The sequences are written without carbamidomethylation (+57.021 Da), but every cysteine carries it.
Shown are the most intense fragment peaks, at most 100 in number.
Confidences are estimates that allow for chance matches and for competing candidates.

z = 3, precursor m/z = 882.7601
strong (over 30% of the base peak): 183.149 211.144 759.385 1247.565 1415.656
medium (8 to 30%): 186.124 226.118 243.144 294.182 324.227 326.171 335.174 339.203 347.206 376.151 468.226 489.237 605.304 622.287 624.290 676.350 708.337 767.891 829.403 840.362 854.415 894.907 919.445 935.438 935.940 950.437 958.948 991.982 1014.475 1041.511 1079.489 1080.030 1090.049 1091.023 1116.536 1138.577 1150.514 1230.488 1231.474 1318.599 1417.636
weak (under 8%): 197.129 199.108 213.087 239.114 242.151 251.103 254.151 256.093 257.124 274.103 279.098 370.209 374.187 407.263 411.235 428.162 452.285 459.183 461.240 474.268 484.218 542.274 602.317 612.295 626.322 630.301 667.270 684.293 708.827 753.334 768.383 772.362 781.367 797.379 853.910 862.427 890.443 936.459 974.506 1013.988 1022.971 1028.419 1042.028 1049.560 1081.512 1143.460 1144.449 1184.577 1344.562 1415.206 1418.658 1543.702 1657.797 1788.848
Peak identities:
y4: 474.268
y5: 605.304
y6: 676.350
y7: 862.427
y8: 919.445
y9: 1079.489
y10: 1150.514
y11: 1247.565
y11^2+: 624.290
y12: 1318.599
y13: 1415.656
y13^2+: 708.337
y16: 1657.797
y16^2+: 829.403
y17: 1788.848
y17^2+: 894.907
y18^2+: 958.948
y19^2+: 1022.971
y22^2+: 1184.577
b2: 279.098
b3: 376.151
b4: 489.237
b5: 602.317
y18-NH3^2+: 950.437
y19-H2O^2+: 1013.988
y19-NH3^2+: 1014.475
a2: 251.103
a4: 461.240
int(GGK): 243.144
int(PLI): 324.227
int(DPL): 326.171
int(IQQ): 370.209
int(MGGK): 374.187
int(PLIQ): 452.285
Best hit: YDPLIQQMGGKPAPACGWAMGIER [99%]
PTMs: only the fixed ones; Monoisotopic mass: 2645.2553 Da; Explained intensity: 41%; Protein: Histidine--tRNA ligase (hisS, Q1LLJ2); Organism: Cupriavidus metallidurans; Stretches of unproven order: Y1-D2, G9-K11, G21-R24
Looks chimeric with: ASDANPQIFGTPTISDGMSMGTEGMK, charge 3, m/z 881.73; its peaks: b3 274.103, y3 335.174, b5 459.183, y6 622.287, b7 684.293, b8 797.379, y8 840.362, y10 1028.419, y12 1230.488

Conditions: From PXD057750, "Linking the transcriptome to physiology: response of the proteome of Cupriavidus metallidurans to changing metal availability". Species of origin: Cupriavidus metallidurans CH34. Recorded for this sample: medium: Tris-buffered mineral salt medium with sodium gluconate. The enzyme used for digestion was trypsin. Peptides were fragmented with HCD and the spectra were recorded on Orbitrap Exploris 480.